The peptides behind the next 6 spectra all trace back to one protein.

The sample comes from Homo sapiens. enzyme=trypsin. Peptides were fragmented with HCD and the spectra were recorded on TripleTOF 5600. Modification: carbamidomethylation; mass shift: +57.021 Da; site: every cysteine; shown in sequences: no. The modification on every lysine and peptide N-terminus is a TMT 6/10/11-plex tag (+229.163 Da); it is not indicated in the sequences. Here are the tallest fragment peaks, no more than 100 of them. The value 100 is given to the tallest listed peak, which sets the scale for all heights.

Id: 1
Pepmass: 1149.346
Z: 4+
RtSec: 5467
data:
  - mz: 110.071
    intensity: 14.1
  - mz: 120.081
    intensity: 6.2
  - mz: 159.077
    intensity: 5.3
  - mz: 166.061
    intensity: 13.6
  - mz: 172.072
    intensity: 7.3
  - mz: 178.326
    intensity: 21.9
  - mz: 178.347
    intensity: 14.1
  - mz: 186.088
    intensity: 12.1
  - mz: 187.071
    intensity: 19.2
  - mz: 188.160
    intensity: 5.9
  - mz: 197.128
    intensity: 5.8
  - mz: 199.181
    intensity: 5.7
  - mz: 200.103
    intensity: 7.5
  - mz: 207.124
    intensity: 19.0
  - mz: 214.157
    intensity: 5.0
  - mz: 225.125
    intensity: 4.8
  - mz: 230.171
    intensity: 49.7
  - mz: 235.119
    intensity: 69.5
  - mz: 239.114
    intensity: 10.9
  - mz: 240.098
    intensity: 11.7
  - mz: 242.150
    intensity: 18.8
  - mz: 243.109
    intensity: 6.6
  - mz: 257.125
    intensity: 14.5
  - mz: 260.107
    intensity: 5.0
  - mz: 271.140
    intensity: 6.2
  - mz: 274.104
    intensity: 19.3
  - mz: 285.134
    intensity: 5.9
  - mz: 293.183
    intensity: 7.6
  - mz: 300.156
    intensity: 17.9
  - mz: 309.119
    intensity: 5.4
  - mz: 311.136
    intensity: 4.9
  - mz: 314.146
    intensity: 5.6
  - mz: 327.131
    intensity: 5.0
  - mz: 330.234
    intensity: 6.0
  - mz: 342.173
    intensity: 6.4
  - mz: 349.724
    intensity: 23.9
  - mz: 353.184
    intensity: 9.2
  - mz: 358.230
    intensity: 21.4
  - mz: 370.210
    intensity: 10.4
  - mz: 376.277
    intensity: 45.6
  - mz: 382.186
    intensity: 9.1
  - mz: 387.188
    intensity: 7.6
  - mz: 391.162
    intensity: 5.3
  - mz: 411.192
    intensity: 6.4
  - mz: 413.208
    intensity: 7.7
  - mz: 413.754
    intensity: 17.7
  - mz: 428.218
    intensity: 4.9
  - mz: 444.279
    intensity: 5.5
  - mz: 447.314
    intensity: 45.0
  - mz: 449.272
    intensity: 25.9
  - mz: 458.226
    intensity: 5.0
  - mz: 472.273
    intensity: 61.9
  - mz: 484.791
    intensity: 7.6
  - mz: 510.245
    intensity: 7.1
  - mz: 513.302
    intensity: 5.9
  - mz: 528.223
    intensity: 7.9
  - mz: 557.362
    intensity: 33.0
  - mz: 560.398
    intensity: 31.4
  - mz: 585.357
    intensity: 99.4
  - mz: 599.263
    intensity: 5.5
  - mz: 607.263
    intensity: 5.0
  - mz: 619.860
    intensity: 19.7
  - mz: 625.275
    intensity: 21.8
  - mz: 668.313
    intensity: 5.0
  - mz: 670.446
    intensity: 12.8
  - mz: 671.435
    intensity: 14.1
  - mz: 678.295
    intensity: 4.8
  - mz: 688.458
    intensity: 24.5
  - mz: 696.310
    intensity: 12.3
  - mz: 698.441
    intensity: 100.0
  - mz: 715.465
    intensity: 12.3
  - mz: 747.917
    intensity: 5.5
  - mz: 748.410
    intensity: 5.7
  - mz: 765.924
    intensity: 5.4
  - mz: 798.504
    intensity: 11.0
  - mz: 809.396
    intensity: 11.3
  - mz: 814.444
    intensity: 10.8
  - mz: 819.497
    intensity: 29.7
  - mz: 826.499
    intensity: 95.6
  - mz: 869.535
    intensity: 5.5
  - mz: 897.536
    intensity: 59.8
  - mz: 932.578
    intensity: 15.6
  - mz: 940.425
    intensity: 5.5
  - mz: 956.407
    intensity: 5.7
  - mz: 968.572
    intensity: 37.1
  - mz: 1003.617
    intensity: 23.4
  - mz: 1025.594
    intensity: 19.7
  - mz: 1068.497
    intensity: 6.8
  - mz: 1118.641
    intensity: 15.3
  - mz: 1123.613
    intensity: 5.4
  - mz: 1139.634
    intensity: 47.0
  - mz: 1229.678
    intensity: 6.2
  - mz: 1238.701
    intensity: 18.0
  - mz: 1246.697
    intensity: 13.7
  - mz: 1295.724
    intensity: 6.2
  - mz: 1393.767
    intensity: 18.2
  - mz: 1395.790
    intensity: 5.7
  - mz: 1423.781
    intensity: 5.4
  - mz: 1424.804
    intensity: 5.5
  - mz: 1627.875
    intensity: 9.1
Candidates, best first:
* QNLLQAAGNVGQASGELLQQIGESDTDPHFQDALMQLAK (confidence 0.99)
Peak assignments: 110.071 -> H immonium, 120.081 -> F immonium, 159.077 -> int AS, 172.072 -> int GN, 186.088 -> int GQ, 187.071 -> int GE, 200.103 -> int QA, 207.124 -> int PH-CO, 214.157 -> int LQ-CO, 230.171 -> whole tag, 235.119 -> int PH, 242.150 -> int LQ, 243.109 -> int AGN, 257.125 -> int QQ, 260.107 -> int MQ, 271.140 -> int QAA, 274.104 -> int SGE, 285.134 -> int HF, 300.156 -> int GEL, 314.146 -> int AAGN, 330.234 -> a1, 358.230 -> b1, 370.210 -> int LQQ, 376.277 -> y1, 382.186 -> int PHF, 387.188 -> int SGEL, 391.162 -> int FQD, 444.279 -> a2, 447.314 -> y2, 472.273 -> b2, 510.245 -> int PHFQ, 528.223 -> int HFQD, 557.362 -> a3, 560.398 -> y3, 585.357 -> b3, 625.275 -> int PHFQD, 670.446 -> y4-H2O, 671.435 -> y4-NH3, 688.458 -> y4, 696.310 -> int PHFQDA, 698.441 -> b4, 765.924 -> y11²⁺, 798.504 -> a5, 814.444 -> y12²⁺, 819.497 -> y5, 826.499 -> b5, 869.535 -> a6, 897.536 -> b6, 932.578 -> y6, 968.572 -> b7, 1003.617 -> y7, 1025.594 -> b8, 1118.641 -> y8, 1139.634 -> b9, 1229.678 -> y9-NH3, 1238.701 -> b10, 1246.697 -> y9, 1295.724 -> b11, 1393.767 -> y10, 1395.790 -> a12, 1423.781 -> b12, 1627.875 -> y12

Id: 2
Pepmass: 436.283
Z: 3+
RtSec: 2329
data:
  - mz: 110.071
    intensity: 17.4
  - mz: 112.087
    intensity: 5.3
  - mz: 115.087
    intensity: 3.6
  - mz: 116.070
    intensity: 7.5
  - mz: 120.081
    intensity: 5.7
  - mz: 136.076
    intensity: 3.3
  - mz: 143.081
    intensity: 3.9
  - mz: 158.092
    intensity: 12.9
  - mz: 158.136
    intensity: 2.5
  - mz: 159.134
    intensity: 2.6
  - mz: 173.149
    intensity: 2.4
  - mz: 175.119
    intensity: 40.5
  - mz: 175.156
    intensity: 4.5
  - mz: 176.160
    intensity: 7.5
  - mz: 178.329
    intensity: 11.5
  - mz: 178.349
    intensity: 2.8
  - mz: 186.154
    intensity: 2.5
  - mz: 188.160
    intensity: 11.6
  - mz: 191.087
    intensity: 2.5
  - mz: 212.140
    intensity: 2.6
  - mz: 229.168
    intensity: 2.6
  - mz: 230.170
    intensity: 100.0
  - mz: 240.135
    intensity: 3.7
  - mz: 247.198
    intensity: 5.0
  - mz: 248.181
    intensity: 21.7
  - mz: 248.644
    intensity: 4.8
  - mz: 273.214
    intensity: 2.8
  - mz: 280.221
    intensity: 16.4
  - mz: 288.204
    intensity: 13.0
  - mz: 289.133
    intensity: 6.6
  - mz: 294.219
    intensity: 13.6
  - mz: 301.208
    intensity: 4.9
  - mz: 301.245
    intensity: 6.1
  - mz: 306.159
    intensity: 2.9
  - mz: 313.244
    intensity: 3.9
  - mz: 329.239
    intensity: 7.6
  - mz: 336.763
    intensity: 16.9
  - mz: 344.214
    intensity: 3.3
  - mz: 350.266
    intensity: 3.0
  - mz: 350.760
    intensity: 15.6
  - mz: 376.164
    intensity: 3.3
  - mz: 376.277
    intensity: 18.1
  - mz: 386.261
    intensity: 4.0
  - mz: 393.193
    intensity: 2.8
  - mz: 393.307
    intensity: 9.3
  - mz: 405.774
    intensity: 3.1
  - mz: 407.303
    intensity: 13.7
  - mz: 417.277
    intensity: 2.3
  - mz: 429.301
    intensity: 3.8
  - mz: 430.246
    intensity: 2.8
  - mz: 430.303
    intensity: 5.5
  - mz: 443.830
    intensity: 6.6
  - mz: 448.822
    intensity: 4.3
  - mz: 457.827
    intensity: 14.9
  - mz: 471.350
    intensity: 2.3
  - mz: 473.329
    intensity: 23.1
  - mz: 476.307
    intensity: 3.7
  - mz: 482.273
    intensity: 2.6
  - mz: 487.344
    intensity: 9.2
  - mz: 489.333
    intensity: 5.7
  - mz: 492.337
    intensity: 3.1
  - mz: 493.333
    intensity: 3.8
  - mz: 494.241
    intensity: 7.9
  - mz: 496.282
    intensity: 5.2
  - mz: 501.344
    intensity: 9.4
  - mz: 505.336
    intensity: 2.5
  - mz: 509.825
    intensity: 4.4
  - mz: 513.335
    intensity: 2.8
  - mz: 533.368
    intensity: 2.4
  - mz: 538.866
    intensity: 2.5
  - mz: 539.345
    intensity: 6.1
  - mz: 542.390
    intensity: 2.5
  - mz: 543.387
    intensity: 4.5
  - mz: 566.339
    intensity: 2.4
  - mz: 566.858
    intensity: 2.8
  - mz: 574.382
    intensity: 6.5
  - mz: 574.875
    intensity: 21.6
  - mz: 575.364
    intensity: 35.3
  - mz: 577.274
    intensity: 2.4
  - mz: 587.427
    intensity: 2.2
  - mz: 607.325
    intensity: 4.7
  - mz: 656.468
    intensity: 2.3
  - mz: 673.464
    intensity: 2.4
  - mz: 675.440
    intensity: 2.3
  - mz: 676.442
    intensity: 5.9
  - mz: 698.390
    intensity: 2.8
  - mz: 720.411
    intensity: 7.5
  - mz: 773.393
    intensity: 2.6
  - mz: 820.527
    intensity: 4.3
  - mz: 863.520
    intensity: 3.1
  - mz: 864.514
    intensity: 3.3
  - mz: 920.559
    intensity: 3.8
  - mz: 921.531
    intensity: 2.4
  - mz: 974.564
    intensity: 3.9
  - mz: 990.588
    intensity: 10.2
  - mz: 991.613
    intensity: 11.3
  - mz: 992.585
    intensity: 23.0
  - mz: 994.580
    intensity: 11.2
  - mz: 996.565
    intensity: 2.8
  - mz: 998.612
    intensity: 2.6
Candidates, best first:
* KLITSMR (confidence 0.99)
Peak assignments: 112.087 -> R-NH3 immonium, 158.092 -> y1-NH3, 175.119 -> y1, 230.170 -> whole tag, 289.133 -> y2-NH3, 294.219 -> b1²⁺, 306.159 -> y2, 350.760 -> b2²⁺, 376.164 -> y3-NH3, 393.193 -> y3, 407.303 -> b3²⁺, 448.822 -> b4-H2O²⁺, 457.827 -> b4²⁺, 492.337 -> b5-H2O²⁺, 494.241 -> y4, 501.344 -> b5²⁺, 566.858 -> b6²⁺, 587.427 -> b1, 607.325 -> y5, 720.411 -> y6

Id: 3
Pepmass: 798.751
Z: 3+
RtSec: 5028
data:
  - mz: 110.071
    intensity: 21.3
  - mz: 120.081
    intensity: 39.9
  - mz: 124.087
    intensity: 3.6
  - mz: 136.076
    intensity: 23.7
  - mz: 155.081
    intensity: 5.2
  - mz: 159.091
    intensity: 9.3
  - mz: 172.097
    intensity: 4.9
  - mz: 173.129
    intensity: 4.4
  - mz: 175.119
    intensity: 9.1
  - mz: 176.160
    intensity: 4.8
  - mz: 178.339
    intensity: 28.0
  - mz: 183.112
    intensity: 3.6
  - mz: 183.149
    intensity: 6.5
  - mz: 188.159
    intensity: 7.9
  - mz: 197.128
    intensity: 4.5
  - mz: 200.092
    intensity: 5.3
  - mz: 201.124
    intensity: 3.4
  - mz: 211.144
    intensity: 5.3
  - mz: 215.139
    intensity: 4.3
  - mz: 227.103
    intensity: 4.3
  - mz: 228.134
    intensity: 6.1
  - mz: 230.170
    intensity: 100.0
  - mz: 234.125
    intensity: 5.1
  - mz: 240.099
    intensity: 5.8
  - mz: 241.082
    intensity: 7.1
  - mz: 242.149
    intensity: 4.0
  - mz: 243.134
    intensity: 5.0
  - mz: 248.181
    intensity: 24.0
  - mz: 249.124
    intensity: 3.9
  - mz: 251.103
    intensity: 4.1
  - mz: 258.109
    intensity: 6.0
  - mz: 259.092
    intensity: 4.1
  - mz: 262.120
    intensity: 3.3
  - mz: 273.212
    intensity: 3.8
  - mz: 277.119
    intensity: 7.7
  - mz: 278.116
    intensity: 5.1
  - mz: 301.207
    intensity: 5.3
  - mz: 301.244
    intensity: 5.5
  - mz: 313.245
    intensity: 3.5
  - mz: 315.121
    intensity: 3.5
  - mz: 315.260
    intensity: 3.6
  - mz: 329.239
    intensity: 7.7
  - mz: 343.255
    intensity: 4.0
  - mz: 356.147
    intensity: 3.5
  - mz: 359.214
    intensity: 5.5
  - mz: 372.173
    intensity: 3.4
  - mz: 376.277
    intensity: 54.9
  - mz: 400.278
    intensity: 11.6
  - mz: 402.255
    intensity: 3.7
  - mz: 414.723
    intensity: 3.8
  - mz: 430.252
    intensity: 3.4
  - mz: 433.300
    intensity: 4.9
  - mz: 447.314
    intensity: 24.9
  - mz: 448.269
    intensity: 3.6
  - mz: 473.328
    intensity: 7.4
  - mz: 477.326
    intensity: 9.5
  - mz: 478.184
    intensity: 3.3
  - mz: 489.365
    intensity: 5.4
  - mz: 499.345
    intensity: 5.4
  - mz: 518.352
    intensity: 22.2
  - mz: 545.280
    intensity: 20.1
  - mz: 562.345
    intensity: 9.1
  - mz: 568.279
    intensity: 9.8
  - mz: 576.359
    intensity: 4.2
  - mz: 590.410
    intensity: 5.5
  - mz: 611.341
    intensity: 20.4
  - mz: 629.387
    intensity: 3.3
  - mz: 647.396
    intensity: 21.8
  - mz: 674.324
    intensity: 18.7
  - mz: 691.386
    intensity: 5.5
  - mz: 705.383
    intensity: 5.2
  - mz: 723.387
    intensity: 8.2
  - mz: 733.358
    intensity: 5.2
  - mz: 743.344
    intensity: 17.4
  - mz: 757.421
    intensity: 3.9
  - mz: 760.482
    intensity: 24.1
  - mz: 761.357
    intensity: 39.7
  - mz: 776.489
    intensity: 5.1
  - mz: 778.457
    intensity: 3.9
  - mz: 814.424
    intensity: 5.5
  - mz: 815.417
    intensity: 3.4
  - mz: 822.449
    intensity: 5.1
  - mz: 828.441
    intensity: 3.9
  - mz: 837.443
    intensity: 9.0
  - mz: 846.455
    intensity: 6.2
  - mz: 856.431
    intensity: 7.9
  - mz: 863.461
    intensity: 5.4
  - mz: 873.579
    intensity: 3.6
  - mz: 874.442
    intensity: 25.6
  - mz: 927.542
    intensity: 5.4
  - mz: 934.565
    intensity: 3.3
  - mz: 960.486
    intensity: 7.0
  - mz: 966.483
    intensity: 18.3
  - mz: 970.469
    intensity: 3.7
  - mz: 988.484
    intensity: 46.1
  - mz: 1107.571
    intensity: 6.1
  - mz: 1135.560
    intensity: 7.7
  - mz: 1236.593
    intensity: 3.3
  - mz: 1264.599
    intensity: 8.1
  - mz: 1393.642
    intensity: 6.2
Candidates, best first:
* EADESLNFEEQILEAAK (confidence 0.99)
Peak assignments: 120.081 -> F immonium, 230.170 -> whole tag, 359.214 -> b1, 376.277 -> y1, 402.255 -> a2, 430.252 -> b2, 447.314 -> y2, 518.352 -> y3, 545.280 -> b3, 629.387 -> y4-H2O, 647.396 -> y4, 674.324 -> b4, 733.358 -> a5, 743.344 -> b5-H2O, 760.482 -> y5, 761.357 -> b5, 856.431 -> b6-H2O, 874.442 -> b6, 960.486 -> a7, 970.469 -> b7-H2O, 988.484 -> b7, 1135.560 -> b8, 1264.599 -> b9, 1393.642 -> b10

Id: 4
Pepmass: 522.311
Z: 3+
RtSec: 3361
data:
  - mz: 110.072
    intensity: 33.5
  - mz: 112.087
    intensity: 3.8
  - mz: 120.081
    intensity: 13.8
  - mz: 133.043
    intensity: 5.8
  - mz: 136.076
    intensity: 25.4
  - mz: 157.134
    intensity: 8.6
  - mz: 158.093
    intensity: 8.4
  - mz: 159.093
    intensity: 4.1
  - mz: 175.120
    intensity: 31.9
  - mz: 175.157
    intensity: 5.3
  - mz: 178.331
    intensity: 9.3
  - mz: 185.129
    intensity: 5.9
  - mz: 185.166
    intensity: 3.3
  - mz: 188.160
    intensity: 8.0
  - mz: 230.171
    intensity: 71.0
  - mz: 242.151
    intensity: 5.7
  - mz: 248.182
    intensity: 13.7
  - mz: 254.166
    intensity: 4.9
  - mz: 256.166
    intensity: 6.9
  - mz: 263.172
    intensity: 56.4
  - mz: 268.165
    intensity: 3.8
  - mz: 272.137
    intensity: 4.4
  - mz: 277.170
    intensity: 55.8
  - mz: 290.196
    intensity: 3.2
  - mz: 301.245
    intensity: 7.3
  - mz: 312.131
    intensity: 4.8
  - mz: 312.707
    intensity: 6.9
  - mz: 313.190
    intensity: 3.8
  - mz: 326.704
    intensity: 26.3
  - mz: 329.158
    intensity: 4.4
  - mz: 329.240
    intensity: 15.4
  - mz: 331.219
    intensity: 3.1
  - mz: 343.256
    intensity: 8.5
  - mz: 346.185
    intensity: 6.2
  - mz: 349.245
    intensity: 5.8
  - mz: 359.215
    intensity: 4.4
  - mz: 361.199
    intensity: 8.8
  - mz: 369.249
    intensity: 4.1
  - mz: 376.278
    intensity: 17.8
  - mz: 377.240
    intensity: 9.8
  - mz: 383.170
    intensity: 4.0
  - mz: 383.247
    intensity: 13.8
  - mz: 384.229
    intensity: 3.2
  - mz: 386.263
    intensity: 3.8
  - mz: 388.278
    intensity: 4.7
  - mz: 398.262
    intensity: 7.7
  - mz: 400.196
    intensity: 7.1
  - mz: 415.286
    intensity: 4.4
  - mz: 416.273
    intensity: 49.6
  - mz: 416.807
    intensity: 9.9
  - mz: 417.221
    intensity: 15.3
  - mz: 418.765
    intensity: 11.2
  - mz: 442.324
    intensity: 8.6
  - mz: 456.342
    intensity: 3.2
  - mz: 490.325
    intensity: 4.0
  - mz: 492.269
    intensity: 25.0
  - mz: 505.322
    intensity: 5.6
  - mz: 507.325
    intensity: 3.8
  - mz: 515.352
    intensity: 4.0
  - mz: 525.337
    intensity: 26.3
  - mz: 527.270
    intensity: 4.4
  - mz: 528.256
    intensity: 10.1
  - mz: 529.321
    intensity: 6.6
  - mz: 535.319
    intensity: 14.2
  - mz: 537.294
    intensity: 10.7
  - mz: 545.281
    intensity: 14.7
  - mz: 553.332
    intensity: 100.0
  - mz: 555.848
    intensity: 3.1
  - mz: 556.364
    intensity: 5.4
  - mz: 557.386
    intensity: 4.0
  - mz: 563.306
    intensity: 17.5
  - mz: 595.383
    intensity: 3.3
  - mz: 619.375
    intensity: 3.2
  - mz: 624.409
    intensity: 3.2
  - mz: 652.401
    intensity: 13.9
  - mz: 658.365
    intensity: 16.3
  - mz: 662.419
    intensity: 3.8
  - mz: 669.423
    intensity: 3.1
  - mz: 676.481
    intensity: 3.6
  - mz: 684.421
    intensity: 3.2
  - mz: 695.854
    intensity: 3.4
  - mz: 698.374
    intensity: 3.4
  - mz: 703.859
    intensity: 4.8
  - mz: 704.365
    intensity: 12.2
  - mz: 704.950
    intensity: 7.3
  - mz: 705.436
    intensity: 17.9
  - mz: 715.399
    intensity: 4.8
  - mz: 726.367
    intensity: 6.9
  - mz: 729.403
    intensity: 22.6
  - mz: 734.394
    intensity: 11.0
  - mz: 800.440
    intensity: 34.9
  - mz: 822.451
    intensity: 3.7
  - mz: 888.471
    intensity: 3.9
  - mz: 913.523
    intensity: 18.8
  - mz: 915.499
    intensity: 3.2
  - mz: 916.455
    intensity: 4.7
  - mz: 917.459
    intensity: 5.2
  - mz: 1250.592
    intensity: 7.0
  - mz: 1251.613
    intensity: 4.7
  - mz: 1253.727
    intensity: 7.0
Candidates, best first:
* VSHVLAALQAGNR (confidence 0.99)
Peak assignments: 110.072 -> H immonium, 112.087 -> R-NH3 immonium, 157.134 -> int LA-CO, 158.093 -> y1-NH3, 175.120 -> y1, 185.129 -> int LA, 230.171 -> whole tag, 242.151 -> int LQ, 256.166 -> int LAA, 268.165 -> b3-H2O²⁺, 272.137 -> y2-NH3, 277.170 -> b3²⁺, 301.245 -> a1, 313.190 -> int ALQ, 326.704 -> b4²⁺, 329.158 -> y3-NH3, 329.240 -> b1, 346.185 -> y3, 369.249 -> int LAAL, 383.247 -> b5²⁺, 384.229 -> int AALQ, 388.278 -> a2, 398.262 -> b2-H2O, 400.196 -> y4-NH3, 416.273 -> b2, 417.221 -> y4, 418.765 -> b6²⁺, 525.337 -> a3, 528.256 -> y5-NH3, 535.319 -> b3-H2O, 545.281 -> y5, 553.332 -> b3, 624.409 -> a4, 652.401 -> b4, 658.365 -> y6, 729.403 -> y7, 800.440 -> y8, 913.523 -> y9

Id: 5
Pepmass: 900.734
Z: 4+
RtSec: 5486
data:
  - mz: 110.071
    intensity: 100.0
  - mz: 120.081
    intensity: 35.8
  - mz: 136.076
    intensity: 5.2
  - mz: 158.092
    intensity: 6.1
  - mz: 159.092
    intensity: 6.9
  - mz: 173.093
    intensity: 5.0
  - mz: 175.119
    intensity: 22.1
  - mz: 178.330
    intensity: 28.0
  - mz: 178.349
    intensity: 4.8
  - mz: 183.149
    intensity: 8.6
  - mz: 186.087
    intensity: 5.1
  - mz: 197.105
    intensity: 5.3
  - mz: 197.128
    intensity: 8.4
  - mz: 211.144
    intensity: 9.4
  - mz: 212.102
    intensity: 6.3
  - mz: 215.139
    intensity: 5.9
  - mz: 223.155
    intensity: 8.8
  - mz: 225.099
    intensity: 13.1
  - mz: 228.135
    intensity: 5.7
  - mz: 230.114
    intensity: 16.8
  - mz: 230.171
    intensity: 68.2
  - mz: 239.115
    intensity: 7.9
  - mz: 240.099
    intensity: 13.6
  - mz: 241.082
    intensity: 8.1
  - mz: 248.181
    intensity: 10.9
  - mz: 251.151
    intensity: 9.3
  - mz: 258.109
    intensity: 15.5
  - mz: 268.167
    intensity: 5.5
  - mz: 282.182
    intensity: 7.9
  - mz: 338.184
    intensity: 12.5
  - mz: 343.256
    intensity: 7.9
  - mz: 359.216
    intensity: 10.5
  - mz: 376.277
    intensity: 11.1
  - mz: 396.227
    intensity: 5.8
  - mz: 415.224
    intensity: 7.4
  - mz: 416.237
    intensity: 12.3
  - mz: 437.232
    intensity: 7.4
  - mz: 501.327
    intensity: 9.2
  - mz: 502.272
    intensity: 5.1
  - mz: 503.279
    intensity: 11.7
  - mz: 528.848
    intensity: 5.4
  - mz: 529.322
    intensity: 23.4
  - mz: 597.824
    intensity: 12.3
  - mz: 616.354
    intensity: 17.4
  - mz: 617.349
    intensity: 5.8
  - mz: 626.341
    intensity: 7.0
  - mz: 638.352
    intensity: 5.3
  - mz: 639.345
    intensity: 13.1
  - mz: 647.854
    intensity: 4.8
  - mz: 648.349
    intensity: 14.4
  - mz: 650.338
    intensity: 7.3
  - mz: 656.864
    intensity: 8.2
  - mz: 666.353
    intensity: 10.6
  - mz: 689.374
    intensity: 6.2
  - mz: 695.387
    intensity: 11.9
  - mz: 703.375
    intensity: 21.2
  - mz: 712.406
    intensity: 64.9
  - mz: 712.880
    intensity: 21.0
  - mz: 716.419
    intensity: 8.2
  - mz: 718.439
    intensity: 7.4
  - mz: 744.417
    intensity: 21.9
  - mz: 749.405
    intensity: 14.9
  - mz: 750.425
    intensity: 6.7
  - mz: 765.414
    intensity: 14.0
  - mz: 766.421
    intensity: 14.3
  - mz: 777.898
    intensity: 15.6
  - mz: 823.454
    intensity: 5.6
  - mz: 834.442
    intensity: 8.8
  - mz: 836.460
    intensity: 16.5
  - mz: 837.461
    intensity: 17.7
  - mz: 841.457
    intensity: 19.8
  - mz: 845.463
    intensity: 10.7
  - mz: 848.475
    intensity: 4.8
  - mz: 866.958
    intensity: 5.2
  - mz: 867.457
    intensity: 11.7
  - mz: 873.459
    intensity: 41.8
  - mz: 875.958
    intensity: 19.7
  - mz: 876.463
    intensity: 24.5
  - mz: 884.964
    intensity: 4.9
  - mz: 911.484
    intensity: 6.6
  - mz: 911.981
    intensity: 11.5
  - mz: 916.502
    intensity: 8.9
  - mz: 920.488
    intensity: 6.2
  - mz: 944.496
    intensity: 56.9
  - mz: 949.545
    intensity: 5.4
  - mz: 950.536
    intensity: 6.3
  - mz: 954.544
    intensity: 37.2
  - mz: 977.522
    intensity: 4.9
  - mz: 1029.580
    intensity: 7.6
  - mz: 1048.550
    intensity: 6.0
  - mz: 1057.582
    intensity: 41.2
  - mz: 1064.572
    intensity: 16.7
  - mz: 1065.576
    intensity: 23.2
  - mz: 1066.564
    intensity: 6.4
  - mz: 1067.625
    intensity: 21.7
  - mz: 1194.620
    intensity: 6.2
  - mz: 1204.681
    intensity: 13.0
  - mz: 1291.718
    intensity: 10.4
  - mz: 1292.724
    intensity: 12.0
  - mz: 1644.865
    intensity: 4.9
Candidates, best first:
* EGISQEALHTQMLTAVQEISHLIEPLANAAR (confidence 0.99)
Peak assignments: 110.071 -> H immonium, 158.092 -> y1-NH3, 173.093 -> int TA, 175.119 -> y1, 183.149 -> int PL-CO, 186.087 -> int AN, 197.105 -> int SH-CO, 197.128 -> int LT-H2O, 211.144 -> int PL, 212.102 -> int TQ-H2O, 215.139 -> int LT, 223.155 -> int LH-CO, 225.099 -> int SH, 228.135 -> int VQ, 230.114 -> int TQ, 230.171 -> whole tag, 239.115 -> int HT, 240.099 -> int QE-H2O, 251.151 -> int LH, 258.109 -> int QE, 282.182 -> int PLA, 338.184 -> int ISH, 359.216 -> b1, 396.227 -> int PLAN, 416.237 -> b2, 501.327 -> a3, 502.272 -> y5, 529.322 -> b3, 597.824 -> b9²⁺, 616.354 -> b4, 639.345 -> b10-H2O²⁺, 648.349 -> b10²⁺, 695.387 -> y7-NH3, 703.375 -> b11-H2O²⁺, 712.406 -> y7, 716.419 -> a5, 744.417 -> b5, 777.898 -> b12²⁺, 823.454 -> y8-H2O, 834.442 -> b13²⁺, 841.457 -> y8, 845.463 -> a6, 873.459 -> b6, 875.958 -> b14-H2O²⁺, 876.463 -> b14-H2O²⁺ 13C, 884.964 -> b14²⁺, 911.484 -> b15-H2O²⁺, 911.981 -> b15-NH3²⁺, 916.502 -> y17²⁺, 920.488 -> b15²⁺, 944.496 -> b7, 954.544 -> y9, 1029.580 -> a8, 1057.582 -> b8, 1067.625 -> y10, 1204.681 -> y11, 1291.718 -> y12, 1292.724 -> y12 13C, 1644.865 -> y15-NH3

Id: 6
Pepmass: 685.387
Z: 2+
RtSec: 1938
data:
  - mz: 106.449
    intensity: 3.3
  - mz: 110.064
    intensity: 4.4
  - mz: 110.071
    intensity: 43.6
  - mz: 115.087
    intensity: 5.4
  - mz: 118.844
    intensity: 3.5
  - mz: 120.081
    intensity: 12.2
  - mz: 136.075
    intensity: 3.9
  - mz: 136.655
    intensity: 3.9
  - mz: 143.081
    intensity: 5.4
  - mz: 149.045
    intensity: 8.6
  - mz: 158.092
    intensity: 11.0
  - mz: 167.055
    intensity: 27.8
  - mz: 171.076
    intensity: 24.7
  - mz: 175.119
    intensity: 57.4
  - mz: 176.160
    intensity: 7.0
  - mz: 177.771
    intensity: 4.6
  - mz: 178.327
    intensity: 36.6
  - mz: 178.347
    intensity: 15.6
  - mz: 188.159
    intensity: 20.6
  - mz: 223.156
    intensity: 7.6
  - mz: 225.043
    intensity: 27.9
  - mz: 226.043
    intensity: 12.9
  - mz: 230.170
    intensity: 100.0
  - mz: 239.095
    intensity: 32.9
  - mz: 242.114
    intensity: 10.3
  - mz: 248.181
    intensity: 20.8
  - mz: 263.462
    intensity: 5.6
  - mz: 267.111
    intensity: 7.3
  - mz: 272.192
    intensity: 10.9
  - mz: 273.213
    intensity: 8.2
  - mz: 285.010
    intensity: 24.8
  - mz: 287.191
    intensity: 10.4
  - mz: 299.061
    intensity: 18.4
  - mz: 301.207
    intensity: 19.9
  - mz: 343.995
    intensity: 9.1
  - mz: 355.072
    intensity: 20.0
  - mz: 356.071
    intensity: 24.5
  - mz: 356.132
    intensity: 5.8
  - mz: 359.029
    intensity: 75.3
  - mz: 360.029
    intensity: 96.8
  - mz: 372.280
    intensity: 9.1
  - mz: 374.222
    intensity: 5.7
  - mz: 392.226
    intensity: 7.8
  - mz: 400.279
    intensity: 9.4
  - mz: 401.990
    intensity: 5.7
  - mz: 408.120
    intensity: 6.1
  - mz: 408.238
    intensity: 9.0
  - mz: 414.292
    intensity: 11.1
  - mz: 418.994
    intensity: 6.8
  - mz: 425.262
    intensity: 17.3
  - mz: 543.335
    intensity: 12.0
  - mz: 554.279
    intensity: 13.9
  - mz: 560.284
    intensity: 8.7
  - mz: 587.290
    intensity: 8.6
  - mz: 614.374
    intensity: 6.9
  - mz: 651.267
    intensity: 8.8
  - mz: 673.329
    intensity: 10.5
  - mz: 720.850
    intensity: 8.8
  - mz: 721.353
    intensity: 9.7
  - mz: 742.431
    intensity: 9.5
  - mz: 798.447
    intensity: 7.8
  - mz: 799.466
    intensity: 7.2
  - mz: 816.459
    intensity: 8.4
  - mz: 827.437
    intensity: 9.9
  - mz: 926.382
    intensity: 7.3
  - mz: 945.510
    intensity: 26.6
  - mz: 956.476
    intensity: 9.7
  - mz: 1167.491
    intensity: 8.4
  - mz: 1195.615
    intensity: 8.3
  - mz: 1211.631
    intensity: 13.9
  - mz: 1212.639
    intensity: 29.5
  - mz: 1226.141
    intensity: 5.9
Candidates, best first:
* ALEATTEHIR (confidence 0.99)
Peak assignments: 110.071 -> H immonium, 158.092 -> y1-NH3, 175.119 -> y1, 230.170 -> whole tag, 273.213 -> a1, 301.207 -> b1, 408.238 -> y3-NH3, 414.292 -> b2, 425.262 -> y3, 543.335 -> b3, 614.374 -> b4, 798.447 -> b6-H2O, 816.459 -> b6, 827.437 -> y7, 945.510 -> b7, 956.476 -> y8

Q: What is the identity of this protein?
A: Talin-1 (TLN1, Q9Y490).